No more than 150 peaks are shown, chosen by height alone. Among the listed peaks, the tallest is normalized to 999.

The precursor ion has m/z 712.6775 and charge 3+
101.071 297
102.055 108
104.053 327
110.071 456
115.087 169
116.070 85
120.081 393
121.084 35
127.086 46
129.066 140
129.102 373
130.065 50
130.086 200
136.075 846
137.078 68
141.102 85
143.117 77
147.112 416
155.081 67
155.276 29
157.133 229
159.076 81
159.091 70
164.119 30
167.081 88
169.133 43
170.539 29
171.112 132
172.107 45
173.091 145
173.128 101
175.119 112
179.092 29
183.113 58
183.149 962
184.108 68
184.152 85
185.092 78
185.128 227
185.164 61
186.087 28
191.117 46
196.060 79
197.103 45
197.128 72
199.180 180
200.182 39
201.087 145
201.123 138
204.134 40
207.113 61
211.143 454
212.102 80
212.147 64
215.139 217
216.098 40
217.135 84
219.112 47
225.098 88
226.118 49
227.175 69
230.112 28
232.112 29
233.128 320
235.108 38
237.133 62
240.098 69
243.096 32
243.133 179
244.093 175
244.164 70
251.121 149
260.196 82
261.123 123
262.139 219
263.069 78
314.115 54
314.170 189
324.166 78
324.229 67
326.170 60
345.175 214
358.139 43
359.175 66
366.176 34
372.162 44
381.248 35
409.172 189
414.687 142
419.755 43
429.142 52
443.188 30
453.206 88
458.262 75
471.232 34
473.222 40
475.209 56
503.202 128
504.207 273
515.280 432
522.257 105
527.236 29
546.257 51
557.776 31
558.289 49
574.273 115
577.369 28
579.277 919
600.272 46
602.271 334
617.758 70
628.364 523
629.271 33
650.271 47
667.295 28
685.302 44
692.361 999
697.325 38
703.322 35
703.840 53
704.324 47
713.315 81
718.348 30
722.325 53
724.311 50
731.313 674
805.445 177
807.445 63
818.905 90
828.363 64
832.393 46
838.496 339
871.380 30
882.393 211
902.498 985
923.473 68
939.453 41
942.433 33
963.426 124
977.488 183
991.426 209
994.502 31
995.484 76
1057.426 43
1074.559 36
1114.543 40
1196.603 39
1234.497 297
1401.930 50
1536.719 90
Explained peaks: y1 (147.112), y2 (262.139), y3 (409.172), y4 (522.257), y5 (579.277), y6 (692.361), y7 (805.445), y8 (902.498), b4 (503.202), b5 (602.271), b6 (731.313), b7 (828.363), b7(2+) (414.687), b8 (991.426), b11 (1234.497), b11(2+) (617.758), y1-H2O (129.102), y1-NH3 (130.086), y3-CH4SO (345.175), y5-CH4SO (515.280), y6-CH4SO (628.364), y8-CH4SO (838.496), a2 (251.121), a4 (475.209), a5 (574.273), a6 (703.322), internal-AG-CO (101.071), internal-AG (129.066), internal-LG-CO (143.117), internal-LG (171.112), internal-PI-CO (183.149), internal-SH-CO (197.103), internal-IL-CO (199.180), internal-FS-CO (207.113), internal-PI (211.143), internal-SH (225.098), internal-IL (227.175), internal-PY-CO (233.128), internal-FS (235.108), internal-HV (237.133), internal-AGD (244.093), internal-PY (261.123), internal-M[+15.9949]D (263.069), internal-SHV (324.166), internal-PIL (324.229), internal-VEP (326.170), internal-HVE (366.176), internal-FSH (372.162), internal-PILG (381.248), internal-SHVE (453.206), internal-FSHV (471.232), internal-PYAGD (504.207), imm(E) (102.055), imm(M) (104.053), imm(H) (110.071), imm(F) (120.081), imm(Y) (136.075), imm(F) iso1 (121.084), imm(Y) iso1 (137.078), internal-PI-CO iso1 (184.152), internal-IL-CO iso1 (200.182), internal-PI iso1 (212.147)
Suggested sequence: MFSHVEPYAGDPILGLM[+15.9949]DK
Confidence: confident
Modifications: oxidation on M17
Chemical formula: C96H146N22O29S2
Cleavages seen: 13 of 18
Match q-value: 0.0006
Order not shown by the fragments: M1-H4, A9-D11

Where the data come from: Proteolytic enzyme: trypsin. Analysis was carried out on Q Exactive. Fragment m/z values are singly charged equivalents where a charge could be assigned, and as recorded otherwise.